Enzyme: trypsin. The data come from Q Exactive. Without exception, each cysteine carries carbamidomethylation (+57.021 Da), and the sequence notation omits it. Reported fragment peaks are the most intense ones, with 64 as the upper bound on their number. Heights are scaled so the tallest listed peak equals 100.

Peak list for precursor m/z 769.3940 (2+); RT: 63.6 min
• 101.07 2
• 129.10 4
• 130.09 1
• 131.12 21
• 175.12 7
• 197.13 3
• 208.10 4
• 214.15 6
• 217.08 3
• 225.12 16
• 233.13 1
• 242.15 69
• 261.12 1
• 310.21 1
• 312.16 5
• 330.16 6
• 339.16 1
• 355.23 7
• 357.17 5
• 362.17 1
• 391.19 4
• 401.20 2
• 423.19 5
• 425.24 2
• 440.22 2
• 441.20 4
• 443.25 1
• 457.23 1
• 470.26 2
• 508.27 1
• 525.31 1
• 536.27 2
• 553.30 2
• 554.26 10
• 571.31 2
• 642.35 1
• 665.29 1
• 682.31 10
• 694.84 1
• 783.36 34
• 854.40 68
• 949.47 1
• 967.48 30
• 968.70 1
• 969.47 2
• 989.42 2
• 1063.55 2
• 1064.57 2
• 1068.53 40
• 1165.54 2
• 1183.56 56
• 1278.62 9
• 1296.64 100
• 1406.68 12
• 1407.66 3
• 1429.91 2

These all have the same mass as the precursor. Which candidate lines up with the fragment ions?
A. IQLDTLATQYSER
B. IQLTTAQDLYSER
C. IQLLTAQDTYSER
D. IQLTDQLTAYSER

Selected: A, IQLDTLATQYSER. Compare the matched b and y ions: 14 for A, 7 for B, 7 for C and 9 for D.

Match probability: 99%
Fragment annotation:
ion	m/z
imm(Q)	101.07
y1+	175.12
a2+	214.15
DT internal	217.08
b2-NH3+	225.12
b2+	242.15
LDT-H2O internal	312.16
LDT internal	330.16
b3+	355.23
QLD internal	357.17
y3+	391.19
DTLA internal	401.20
LDTL internal	443.25
b4+	470.26
b5-H2O+	553.30
y4+	554.26
b5+	571.31
y5-NH3+	665.29
y5+	682.31
y6+	783.36
y7+	854.40
y8-H2O+	949.47
y8+	967.48
y9+	1068.53
y10+	1183.56
y11-H2O+	1278.62
y11+	1296.64
y12-H2O+	1406.68